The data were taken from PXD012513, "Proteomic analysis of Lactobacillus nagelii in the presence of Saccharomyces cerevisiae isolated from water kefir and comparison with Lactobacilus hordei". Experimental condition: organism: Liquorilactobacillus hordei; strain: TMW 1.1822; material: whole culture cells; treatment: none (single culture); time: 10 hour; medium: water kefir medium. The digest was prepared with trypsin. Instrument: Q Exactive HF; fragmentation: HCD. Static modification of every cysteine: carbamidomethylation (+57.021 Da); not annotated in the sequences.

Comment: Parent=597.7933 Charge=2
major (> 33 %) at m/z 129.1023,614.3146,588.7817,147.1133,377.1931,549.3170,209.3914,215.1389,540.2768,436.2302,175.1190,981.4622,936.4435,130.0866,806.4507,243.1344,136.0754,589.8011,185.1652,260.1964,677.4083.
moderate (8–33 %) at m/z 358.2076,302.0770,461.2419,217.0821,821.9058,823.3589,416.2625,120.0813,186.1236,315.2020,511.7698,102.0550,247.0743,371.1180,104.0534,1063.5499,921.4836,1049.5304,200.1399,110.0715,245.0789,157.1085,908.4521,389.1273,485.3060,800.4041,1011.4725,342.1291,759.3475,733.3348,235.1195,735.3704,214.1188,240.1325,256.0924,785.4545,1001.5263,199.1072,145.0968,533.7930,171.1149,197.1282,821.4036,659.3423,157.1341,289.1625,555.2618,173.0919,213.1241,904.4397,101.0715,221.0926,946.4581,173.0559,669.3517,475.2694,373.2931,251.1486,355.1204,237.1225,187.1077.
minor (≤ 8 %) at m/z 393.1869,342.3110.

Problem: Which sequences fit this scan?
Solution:
- N[Deamidated]GTDEKLFNR | confident

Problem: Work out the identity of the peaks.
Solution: immonium E at 102.0550, immonium F at 120.0813, y1-H2O at 157.1085, b2 at 173.0559, y1 at 175.1190, b3-H2O at 256.0924, y2 at 289.1625, b4-H2O at 371.1180, b4 at 389.1273, y3 at 436.2302, y7²⁺ at 461.2419, y8²⁺ at 511.7698, y9²⁺ at 540.2768, y4 at 549.3170, parent-H2O²⁺ at 588.7817, y5 at 677.4083, b7 at 759.3475, y6 at 806.4507, y7-NH3 at 904.4397, y7 at 921.4836

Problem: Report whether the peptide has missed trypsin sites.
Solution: 1, after K6.

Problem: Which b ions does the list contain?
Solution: b2, b4 and b7.